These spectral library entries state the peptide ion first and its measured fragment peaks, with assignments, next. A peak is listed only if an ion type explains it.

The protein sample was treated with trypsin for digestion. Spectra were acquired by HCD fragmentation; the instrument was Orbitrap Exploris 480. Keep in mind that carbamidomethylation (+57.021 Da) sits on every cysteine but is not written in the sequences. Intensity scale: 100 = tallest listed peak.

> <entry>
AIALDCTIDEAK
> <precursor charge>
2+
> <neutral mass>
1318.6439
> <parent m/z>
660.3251
m/z | Int. (%) | Ion
102.0548 | 4 | immonium E
129.1021 | 24 | y1-H2O
130.0863 | 5 | y1-NH3
147.1126 | 10 | y1
157.1333 | 100 | a2
185.1282 | 64 | b2
201.1230 | 3 | y2-NH3
218.1496 | 8 | y2
229.1176 | 3 | int LD
256.1650 | 39 | b3
300.1551 | 9 | int ALD
329.1827 | 4 | y3-H2O
347.1916 | 5 | y3
462.2190 | 11 | y4
532.7498 | 3 | y9++
575.3035 | 7 | y5
676.3507 | 10 | y6
836.3796 | 22 | y7
951.4075 | 62 | y8
1064.4926 | 30 | y9
1135.5286 | 60 | y10
How sure: firm

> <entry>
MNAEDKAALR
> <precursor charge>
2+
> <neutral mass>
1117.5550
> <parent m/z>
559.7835
m/z | Int. (%) | Ion
102.0547 | 16 | immonium E
104.0527 | 93 | immonium M
175.1186 | 53 | y1
229.0633 | 17 | b2-NH3
246.0903 | 57 | b2
317.1281 | 32 | b3
359.2383 | 16 | y3
430.2779 | 32 | y4
437.2425 | 48 | y8++
485.7516 | 21 | y9-NH3++
494.2638 | 100 | y9++
673.4038 | 52 | y6
802.4419 | 55 | y7
873.4757 | 90 | y8
970.4910 | 15 | y9-NH3
987.5218 | 38 | y9
How sure: firm

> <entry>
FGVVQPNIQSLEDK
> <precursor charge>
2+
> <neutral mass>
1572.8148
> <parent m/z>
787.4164
m/z | Int. (%) | Ion
101.0708 | 3 | immonium Q
120.0806 | 5 | immonium F
129.1019 | 4 | y1-H2O
147.1125 | 3 | y1
171.1488 | 3 | int VV-CO
199.1436 | 2 | int VV
205.0967 | 16 | b2
212.1024 | 3 | int PN
228.1338 | 12 | int VQ
256.1642 | 3 | int GVV
262.1394 | 4 | y2
276.1704 | 2 | a3
304.1649 | 40 | b3
325.1872 | 2 | int VQP
327.2023 | 2 | int VVQ
373.1715 | 1 | y3-H2O
375.2391 | 11 | a4
384.2243 | 2 | int GVVQ
391.1816 | 3 | y3
403.2334 | 11 | b4
453.2437 | 3 | int QPNI
503.2965 | 3 | a5
504.2639 | 2 | y4
513.2809 | 2 | b5-H2O
514.2679 | 2 | b5-NH3
522.2707 | 8 | y9++
531.2914 | 7 | b5
577.2946 | 6 | y10-H2O++
591.2974 | 8 | y5
653.3632 | 1 | int PNIQSL
701.3449 | 2 | y6-H2O
702.3317 | 3 | y6-NH3
719.3563 | 6 | y6
832.4376 | 3 | y7
946.4828 | 4 | y8
1025.5200 | 3 | y9-H2O
1026.5134 | 3 | y9-NH3
1043.5352 | 100 | y9
1153.5839 | 5 | y10-H2O
1154.5680 | 22 | y10-NH3
1171.5935 | 14 | y10
1270.6628 | 11 | y11
How sure: firm

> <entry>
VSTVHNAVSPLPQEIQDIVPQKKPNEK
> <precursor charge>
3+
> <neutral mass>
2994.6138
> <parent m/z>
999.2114
m/z | Int. (%) | Ion
110.0710 | 9 | immonium H
226.1181 | 14 | int PQ
270.1442 | 11 | b3-H2O
354.2137 | 8 | int PQK
355.1607 | 21 | int PQE
482.3097 | 8 | int PQKK
484.7784 | 31 | y8++
487.2480 | 36 | y4
496.2866 | 10 | a5
524.2822 | 22 | b5
615.3470 | 14 | y5
638.3242 | 15 | b6
709.3615 | 28 | b7
711.3301 | 16 | int PQEIQD
730.3785 | 18 | b14++
768.9429 | 7 | y13++
786.9223 | 8 | b15++
808.4294 | 42 | b8
877.4482 | 11 | b9-H2O
895.4620 | 26 | b9
908.4649 | 15 | b17++
937.5103 | 13 | y16-NH3++
946.0174 | 39 | y16++
965.0076 | 9 | b18++
968.5495 | 100 | y8
993.2119 | 18 | precursor-H2O+++
993.5441 | 45 | precursor-NH3+++
1051.0887 | 23 | y18++
1067.6205 | 21 | y9
1094.6071 | 36 | y19++
1105.5995 | 59 | b11
1144.1396 | 20 | y20++
1179.6544 | 17 | y21++
1236.6825 | 27 | y22++
1295.7292 | 14 | y11
1305.2130 | 20 | y23++
1354.7253 | 17 | y24++
1423.7887 | 14 | y12
How sure: firm